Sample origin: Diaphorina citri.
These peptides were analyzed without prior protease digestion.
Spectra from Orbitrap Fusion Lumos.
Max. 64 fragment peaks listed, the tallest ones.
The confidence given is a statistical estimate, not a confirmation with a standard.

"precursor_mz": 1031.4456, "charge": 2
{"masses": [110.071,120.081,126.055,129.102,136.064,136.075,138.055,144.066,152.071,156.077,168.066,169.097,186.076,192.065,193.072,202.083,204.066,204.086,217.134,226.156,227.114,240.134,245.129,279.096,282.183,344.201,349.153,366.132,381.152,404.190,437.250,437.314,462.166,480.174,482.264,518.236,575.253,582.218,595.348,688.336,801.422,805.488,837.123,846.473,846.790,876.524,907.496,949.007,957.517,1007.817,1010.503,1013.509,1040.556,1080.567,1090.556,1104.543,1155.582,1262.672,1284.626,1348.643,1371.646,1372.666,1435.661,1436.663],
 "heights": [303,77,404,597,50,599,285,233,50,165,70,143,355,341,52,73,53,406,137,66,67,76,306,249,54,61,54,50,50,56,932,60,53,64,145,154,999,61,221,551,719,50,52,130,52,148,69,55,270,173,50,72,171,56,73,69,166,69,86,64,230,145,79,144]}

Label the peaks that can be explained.
imm. F at 120.081 | imm. Y at 136.075 | b2 at 279.096 | internal SNF at 349.153 | b3 at 366.132 | y3 at 404.190 | b4-H2O at 462.166 | b4 at 480.174 | y4 at 518.236 | y5 at 575.253 | y6 at 688.336 | y7 at 801.422 | y9 at 957.517 | y10-CH4SO at 1040.556 | y10 at 1104.543 | y11-CH4SO at 1155.582 | y12-CH4SO at 1284.626 | y13-CH4SO at 1371.646 | y13 at 1435.661

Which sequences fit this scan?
{"YDSNFSEDM[Oxidation]GVLLGNNRD": "99%"}

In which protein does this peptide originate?
Uncharacterized protein LOC103508462 isoform X1 (LOC103508462, A0A3Q0IWU5), residues 132 to 149; the same sequence is also encoded elsewhere (other genes: 1).

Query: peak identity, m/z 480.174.
The signal at m/z 480.174 is annotated b4: the first 4 residues (YDSN), charge 1+.